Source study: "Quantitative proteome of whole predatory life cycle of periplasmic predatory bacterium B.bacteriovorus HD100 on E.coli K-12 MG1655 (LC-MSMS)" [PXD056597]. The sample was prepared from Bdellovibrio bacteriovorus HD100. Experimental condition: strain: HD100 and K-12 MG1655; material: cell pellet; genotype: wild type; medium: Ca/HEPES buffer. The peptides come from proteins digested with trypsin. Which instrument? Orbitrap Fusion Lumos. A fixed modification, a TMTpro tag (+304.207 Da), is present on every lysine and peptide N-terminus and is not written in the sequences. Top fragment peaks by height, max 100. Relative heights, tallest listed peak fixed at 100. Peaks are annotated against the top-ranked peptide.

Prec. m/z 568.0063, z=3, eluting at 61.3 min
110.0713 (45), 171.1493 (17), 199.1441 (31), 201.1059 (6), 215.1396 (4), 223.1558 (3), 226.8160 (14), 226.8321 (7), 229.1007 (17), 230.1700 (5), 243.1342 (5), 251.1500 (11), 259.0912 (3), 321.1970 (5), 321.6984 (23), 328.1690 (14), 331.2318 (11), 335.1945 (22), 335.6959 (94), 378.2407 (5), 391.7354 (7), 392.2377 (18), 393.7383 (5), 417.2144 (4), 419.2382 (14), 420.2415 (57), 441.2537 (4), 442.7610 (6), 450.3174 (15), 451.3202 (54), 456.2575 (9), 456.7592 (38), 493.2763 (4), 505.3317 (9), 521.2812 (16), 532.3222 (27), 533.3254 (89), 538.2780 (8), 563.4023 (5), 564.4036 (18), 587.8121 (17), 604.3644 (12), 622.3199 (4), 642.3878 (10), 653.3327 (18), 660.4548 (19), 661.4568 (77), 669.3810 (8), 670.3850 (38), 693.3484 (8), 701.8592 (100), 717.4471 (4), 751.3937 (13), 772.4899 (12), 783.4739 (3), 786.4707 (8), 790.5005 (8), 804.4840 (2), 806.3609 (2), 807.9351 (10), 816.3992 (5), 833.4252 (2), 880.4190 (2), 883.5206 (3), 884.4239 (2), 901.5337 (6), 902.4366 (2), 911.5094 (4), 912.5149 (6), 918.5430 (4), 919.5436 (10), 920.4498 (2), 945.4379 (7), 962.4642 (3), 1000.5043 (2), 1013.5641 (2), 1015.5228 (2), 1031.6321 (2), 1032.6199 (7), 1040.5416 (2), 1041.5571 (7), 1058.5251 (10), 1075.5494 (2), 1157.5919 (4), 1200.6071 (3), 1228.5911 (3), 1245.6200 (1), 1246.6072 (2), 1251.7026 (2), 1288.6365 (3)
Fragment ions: 110.0713 -> imm. H; 215.1396 -> internal LE-CO; 223.1558 -> internal IH-CO; 243.1342 -> internal LE; 251.1500 -> internal IH; 259.0912 -> internal EE; 331.2318 -> y3^2; 335.6959 -> b3^2; 392.2377 -> b4^2; 420.2415 -> b1; 451.3202 -> y1; 456.7592 -> b5^2; 493.2763 -> internal IHLE; 505.3317 -> a2; 521.2812 -> b6^2; 533.3254 -> b2; 564.4036 -> y2; 642.3878 -> a3; 661.4568 -> y3; 670.3850 -> b3; 772.4899 -> y4-H2O; 783.4739 -> b4; 790.5005 -> y4; 901.5337 -> y5-H2O; 912.5149 -> b5; 919.5436 -> y5; 1013.5641 -> a6; 1032.6199 -> y6; 1041.5571 -> b6
Top candidate: DIHLEEPIK
Estimated probability: 99%
Modified residues: only the fixed ones | Molecular formula: C65[13C]14H130N14[15N]4O22 | Theoretical neutral mass: 1700.9958 Da | Precursor mass error: +0.7 ppm | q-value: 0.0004 | Source protein: Large ribosomal subunit protein bL9 (rplI, Q6MRP1) | Species: Bdellovibrio bacteriovorus | Measured neutral mass: 1700.997 Da